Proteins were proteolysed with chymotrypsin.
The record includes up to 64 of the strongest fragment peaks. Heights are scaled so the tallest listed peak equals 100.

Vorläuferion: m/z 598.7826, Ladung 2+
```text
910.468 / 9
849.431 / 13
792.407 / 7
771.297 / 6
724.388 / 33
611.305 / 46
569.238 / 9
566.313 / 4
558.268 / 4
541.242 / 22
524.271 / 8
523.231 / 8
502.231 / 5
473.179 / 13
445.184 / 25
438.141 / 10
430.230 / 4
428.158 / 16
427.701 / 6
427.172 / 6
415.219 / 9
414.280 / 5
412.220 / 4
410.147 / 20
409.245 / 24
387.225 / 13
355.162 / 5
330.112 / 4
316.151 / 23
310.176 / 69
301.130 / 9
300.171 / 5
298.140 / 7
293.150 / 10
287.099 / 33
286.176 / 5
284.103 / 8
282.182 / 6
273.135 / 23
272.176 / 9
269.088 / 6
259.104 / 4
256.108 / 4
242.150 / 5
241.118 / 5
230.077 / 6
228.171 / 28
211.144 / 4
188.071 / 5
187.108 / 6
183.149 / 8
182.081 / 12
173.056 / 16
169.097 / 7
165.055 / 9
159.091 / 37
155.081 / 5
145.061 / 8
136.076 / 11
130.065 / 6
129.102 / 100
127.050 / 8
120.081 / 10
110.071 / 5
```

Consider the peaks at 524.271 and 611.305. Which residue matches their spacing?
Delta = 87.034; match: serine (S) (residue mass 87.032).

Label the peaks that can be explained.
182.081 is y1; 310.176 is y2; 409.245 is y3; 524.271 is y4; 611.305 is y5; 724.388 is y6; 910.468 is y7; 173.056 is b2; 287.099 is b3; 473.179 is b4; 293.150 is y2-NH3; 269.088 is b3-H2O; 569.238 is b5-NH3; 771.297 is b7-NH3; 145.061 is a2; 259.104 is a3; 445.184 is a4; 228.171 is VK internal; 230.077 is DN internal; 272.176 is WI-CO internal; 273.135 is NW-CO internal; 298.140 is ISD-H2O internal; 300.171 is WI internal; 301.130 is NW internal; 316.151 is ISD internal; 415.219 is ISDV internal; 430.230 is SDVK internal; 502.231 is WISD internal; 136.076 is immonium Y; 159.091 is immonium W

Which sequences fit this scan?
* GDNWISDVKY [0.99]

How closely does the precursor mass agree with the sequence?
-0.3 ppm, based on a calculated m/z of 598.7828.

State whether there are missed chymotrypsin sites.
The count is 1, after W4.

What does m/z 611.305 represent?
m/z 611.305 corresponds to y5, i.e. the last 5 residues (SDVKY), charge 1+.